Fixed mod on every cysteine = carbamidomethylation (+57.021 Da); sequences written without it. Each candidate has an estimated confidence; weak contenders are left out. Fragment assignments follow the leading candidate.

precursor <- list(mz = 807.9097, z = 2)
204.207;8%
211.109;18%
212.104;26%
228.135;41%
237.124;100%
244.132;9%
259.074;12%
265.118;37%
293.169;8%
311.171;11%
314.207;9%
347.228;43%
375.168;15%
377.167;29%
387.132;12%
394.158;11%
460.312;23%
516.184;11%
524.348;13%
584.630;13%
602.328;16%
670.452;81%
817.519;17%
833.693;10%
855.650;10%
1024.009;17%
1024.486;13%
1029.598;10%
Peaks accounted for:
a2+	237.12
b2+	265.12
int LK(+72.02)	314.21
y2+	347.23
b3+	394.16
y3+	460.31
int PLLK(+72.02)	524.35
y9-H2O++	602.33
y5+	670.45
y6+	817.52
y8-CH4SO+	1029.60
Interpretation: TYEQM(+15.99)EFPLLK(+72.02)K
Assignment confidence: 80%
Lower-ranked matches: TYEQM(+15.99)EFPLLKK(+72.02) (10%)
Positional isomers that this scan does not fully resolve.
Protein match: Activity-dependent neuroprotector homeobox protein (ADNP, Q9H2P0) | Protein's organism: Homo sapiens | Neutral mass: 1613.805 Da

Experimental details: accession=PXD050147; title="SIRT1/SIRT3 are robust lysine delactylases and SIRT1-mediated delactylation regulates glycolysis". Taxon: Homo sapiens. The sample: strain: HepG2; material: cells; health: hepatoblastoma; genotype: wild type; extract: lysine lactylation peptide enrichment (pan anti-Kla). The sample was digested using trypsin. Acquired on Q Exactive HF with HCD.